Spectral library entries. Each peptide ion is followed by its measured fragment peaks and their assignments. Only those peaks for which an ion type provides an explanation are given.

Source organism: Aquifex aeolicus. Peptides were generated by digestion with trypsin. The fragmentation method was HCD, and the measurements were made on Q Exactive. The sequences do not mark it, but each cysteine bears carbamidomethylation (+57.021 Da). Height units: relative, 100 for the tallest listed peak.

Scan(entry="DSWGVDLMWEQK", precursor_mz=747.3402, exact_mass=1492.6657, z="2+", peaks=[(159.092, 100, "immonium W"), (175.071, 6, "a2"), (203.067, 4, "b2"), (229.118, 3, "int(DL)"), (244.108, 11, "int(WG)"), (246.123, 3, "int(SW-28)"), (256.108, 3, "int(SW-18)"), (257.161, 6, "y2-18"), (258.144, 10, "y2-17"), (272.124, 2, "int(GVD)"), (274.118, 5, "int(SW)"), (275.171, 14, "y2"), (316.130, 3, "int(WE)"), (318.127, 3, "int(MW)"), (331.140, 2, "int(SWG)"), (360.159, 5, "int(DLM)"), (371.135, 15, "b3-18"), (385.208, 2, "int(GVDL)"), (386.203, 16, "y3-18"), (389.146, 5, "b3"), (404.214, 12, "y3"), (428.156, 18, "b4-18"), (444.185, 3, "int(WEQ)"), (446.167, 18, "b4"), (458.203, 5, "int(WGVD)"), (516.248, 3, "y8-17^2"), (517.244, 3, "a5"), (527.222, 3, "b5-18"), (545.235, 3, "b5"), (546.239, 3, "int(DLMW)"), (573.268, 3, "y4-17"), (590.294, 30, "y4"), (637.796, 3, "y10-17^2"), (721.334, 20, "y5"), (834.417, 17, "y6"), (932.414, 2, "y7-17"), (949.444, 46, "y7"), (1048.514, 16, "y8"), (1088.514, 3, "y9-17"), (1105.534, 53, "y9"), (1291.610, 4, "y10")])
Confidence: 0.99

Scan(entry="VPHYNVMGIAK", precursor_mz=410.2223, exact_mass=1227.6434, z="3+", peaks=[(169.133, 11, "a2"), (197.128, 22, "b2"), (200.139, 21, "y2-18"), (201.123, 33, "y2-17"), (218.149, 70, "y2"), (306.152, 10, "b5^2"), (334.186, 12, "b3"), (388.256, 100, "y4"), (398.181, 12, "int(PHY)"), (415.171, 14, "int(HYN)"), (512.225, 17, "int(PHYN)"), (516.769, 30, "y9^2"), (519.296, 52, "y5"), (565.295, 21, "y10^2"), (583.301, 10, "a5"), (611.292, 61, "b5"), (710.362, 30, "b6"), (895.468, 34, "y8")])
Confidence: 0.99

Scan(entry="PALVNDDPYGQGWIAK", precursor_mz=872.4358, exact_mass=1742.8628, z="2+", peaks=[(169.097, 62, "b2"), (218.149, 20, "y2"), (282.180, 62, "b3"), (331.235, 19, "y3"), (725.354, 29, "b7"), (759.411, 24, "y7"), (1019.531, 100, "y9"), (1024.467, 27, "b10-18"), (1134.537, 23, "y10"), (1249.579, 27, "y11"), (1363.632, 46, "y12"), (1462.704, 26, "y13")])
Confidence: 0.99

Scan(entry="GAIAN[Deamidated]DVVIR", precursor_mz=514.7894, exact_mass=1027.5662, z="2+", peaks=[(157.133, 11, "int(AI-28)"), (175.119, 23, "y1"), (185.128, 8, "int(AI)"), (214.155, 5, "a3"), (242.150, 27, "b3"), (288.203, 6, "y2"), (300.154, 6, "int(IAN[Deamidated])"), (313.189, 5, "b4"), (387.273, 10, "y3"), (486.341, 21, "y4"), (601.365, 22, "y5"), (716.394, 64, "y6"), (787.430, 100, "y7"), (900.519, 10, "y8")])
Confidence: 0.99

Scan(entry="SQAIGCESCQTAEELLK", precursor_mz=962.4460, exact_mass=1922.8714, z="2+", peaks=[(216.098, 60, "b2"), (248.069, 10, "int(SC)"), (260.197, 11, "y2"), (287.135, 100, "b3"), (372.226, 12, "a4"), (373.281, 10, "y3"), (400.217, 10, "b4"), (502.326, 10, "y4"), (631.367, 18, "y5"), (803.446, 11, "y7"), (819.384, 8, "y14^2"), (1091.540, 10, "y9"), (1178.571, 29, "y10"), (1307.610, 16, "y11"), (1467.660, 15, "y12"), (1506.653, 8, "y13-18"), (1524.660, 86, "y13"), (1637.749, 11, "y14"), (1708.774, 14, "y15")])
Confidence: 0.99

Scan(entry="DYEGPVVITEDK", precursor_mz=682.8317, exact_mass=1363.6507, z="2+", peaks=[(251.102, 100, "a2"), (262.140, 6, "y2"), (279.098, 28, "b2"), (353.221, 6, "int(GPVV)"), (373.170, 5, "y3-18"), (408.140, 5, "b3"), (492.230, 23, "y4"), (605.319, 22, "y5"), (704.383, 17, "y6"), (900.504, 26, "y8"), (957.525, 49, "y9"), (1086.569, 21, "y10")])
Confidence: 0.99